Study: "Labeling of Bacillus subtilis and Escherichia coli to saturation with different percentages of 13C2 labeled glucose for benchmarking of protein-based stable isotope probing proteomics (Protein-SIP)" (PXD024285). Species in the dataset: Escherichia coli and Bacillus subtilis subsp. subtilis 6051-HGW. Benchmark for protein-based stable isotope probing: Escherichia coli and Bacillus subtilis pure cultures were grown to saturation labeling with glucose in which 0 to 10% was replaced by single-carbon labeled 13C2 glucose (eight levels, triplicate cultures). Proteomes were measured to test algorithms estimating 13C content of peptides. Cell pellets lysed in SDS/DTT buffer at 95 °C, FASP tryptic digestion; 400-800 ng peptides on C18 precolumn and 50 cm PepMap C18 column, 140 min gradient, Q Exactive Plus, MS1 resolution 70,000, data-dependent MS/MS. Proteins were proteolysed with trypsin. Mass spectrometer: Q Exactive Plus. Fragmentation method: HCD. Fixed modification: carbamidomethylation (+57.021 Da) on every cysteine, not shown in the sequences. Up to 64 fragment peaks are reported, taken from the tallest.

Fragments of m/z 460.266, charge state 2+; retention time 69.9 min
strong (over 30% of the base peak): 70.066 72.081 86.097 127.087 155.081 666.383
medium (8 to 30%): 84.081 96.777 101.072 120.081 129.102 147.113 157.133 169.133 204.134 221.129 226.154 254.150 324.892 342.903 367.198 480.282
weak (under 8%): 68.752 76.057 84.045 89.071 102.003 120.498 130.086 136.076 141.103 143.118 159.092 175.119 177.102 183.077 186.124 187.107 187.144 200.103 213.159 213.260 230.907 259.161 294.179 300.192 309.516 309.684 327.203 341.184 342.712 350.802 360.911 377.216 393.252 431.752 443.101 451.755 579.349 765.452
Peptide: GPVSVLYGK
Estimated confidence: 0.99
Bond coverage: 8 of 8
Organism: Escherichia coli
Measured neutral mass: 918.517 Da
Peak identities: 70.066 [immonium P] | 72.081 [immonium V] | 84.081 [immonium K-NH3] | 86.097 [immonium L/I] | 127.087 [a2+] | 129.102 [y1-H2O+] | 130.086 [y1-NH3+] | 136.076 [immonium Y] | 147.113 [y1+] | 155.081 [b2+] | 186.124 [y2-H2O+] | 187.107 [y2-NH3+] | 204.134 [y2+] | 213.159 [internal-VL] | 226.154 [a3+] | 254.150 [b3+] | 300.192 [internal-SVL] | 341.184 [b4+] | 367.198 [y3+] | 431.752 [y8++] | 451.755 [precursor-NH3++] | 480.282 [y4+] | 579.349 [y5+] | 666.383 [y6+] | 765.452 [y7+]